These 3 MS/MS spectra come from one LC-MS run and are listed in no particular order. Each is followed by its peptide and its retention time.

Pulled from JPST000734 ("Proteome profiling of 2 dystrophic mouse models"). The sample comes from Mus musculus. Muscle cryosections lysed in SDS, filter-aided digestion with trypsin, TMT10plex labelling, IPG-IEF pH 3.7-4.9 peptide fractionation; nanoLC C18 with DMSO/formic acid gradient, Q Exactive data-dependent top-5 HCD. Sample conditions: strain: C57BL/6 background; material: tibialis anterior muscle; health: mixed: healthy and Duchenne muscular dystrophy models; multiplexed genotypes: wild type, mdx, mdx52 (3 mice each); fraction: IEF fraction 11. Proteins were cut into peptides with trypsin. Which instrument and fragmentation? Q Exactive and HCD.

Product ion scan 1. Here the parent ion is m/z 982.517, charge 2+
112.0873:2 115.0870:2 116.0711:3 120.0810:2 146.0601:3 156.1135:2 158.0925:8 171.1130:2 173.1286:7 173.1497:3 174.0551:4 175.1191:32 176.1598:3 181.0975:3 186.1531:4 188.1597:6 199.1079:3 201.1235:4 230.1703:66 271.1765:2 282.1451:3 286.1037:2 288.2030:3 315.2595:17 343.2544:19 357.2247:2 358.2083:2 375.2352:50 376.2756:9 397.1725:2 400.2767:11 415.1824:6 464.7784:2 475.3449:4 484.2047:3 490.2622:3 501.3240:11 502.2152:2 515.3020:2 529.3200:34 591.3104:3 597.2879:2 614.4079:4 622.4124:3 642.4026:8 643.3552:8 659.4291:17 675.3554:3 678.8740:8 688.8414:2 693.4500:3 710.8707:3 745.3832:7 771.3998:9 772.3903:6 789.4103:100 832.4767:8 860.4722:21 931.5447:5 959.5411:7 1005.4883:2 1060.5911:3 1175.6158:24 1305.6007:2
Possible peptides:
1. [TMT6plex]-LGELW[Dioxidation]VTDPTTDSLR - 0.90
Ion assignments:
- 112.0873: imm. R-NH3
- 158.0925: y1-NH3
- 171.1130: int(PT-CO)
- 173.1286: int(VT-CO)
- 175.1191: y1
- 181.0975: int(PT-H2O)
- 199.1079: int(PT)
- 201.1235: int(VT)
- 230.1703: whole tag
- 271.1765: y2-NH3
- 288.2030: y2
- 315.2595: a1
- 343.2544: b1
- 357.2247: y3-H2O
- 358.2083: y3-NH3
- 375.2352: y3
- 400.2767: b2
- 415.1824: int(TDPT)
- 490.2622: y4
- 501.3240: a3
- 502.2152: int(PTTDS)
- 529.3200: b3
- 591.3104: y5
- 614.4079: a4
- 642.4026: b4
- 771.3998: y7-H2O
- 772.3903: y7-NH3
- 789.4103: y7
- 832.4767: a5
- 860.4722: b5
- 931.5447: a6
- 959.5411: b6
- 1005.4883: y9
- 1060.5911: b7
- 1175.6158: b8
- 1305.6007: y11-NH3
Elution time: 55.6 minutes

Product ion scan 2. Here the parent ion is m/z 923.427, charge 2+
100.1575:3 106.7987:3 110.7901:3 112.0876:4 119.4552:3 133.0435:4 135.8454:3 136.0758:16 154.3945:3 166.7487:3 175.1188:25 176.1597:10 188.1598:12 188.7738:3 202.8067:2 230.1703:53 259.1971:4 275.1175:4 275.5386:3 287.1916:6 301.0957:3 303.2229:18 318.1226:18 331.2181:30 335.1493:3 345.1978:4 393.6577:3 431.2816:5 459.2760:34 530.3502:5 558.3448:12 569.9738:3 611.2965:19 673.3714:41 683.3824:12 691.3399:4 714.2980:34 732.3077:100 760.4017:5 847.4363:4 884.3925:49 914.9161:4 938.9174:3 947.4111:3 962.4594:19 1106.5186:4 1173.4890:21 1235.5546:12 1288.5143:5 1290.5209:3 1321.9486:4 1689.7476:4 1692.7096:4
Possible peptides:
1. [TMT6plex]-TQVDSSDSGEYIC[Carbamidomethyl]R - 0.99
Ion assignments:
- 112.0876: imm. R-NH3
- 133.0435: imm. C(cam)
- 136.0758: imm. Y
- 175.1188: y1
- 230.1703: whole tag
- 303.2229: a1
- 318.1226: y2-NH3
- 331.2181: b1
- 335.1493: y2
- 431.2816: a2
- 459.2760: b2
- 530.3502: a3
- 558.3448: b3
- 611.2965: y4
- 673.3714: b4
- 760.4017: b5
- 847.4363: b6
- 884.3925: y7
- 914.9161: prec-NH3^2
- 962.4594: b7
- 1106.5186: b9
- 1173.4890: y10
- 1235.5546: b10
- 1288.5143: y11
Elution time: 30.0 minutes

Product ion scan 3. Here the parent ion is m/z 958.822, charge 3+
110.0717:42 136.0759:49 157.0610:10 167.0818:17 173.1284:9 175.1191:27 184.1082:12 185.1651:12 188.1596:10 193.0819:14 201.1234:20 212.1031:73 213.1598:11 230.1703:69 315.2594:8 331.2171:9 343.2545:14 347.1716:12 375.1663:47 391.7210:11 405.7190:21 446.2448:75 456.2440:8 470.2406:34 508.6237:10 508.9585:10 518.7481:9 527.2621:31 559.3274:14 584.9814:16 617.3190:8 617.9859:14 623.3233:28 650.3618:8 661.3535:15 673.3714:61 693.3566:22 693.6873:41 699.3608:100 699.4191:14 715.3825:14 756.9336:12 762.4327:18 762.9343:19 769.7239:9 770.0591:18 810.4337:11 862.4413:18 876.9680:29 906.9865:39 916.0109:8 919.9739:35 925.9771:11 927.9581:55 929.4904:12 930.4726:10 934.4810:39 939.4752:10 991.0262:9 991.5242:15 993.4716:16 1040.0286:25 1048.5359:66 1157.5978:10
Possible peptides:
1. [TMT6plex]-TDLNHENLK[TMT6plex]GGDDLDPNYVLSS - 0.99
Ion assignments:
- 110.0717: imm. H
- 136.0759: imm. Y
- 193.0819: y2
- 230.1703: whole tag
- 331.2171: b1
- 375.1663: int(PNY)
- 405.7190: b5^2
- 446.2448: b2
- 470.2406: b6^2
- 518.7481: b7-NH3^2
- 527.2621: b7^2
- 559.3274: b3
- 673.3714: b4
- 762.4327: b9^2
- 762.9343: b9^2+i
- 810.4337: b5
- 876.9680: b12^2
- 934.4810: b13^2
- 939.4752: b6
- 991.0262: b14^2
- 991.5242: b14^2+i
- 1040.0286: b15-NH3^2
- 1048.5359: b15^2
Elution time: 47.6 minutes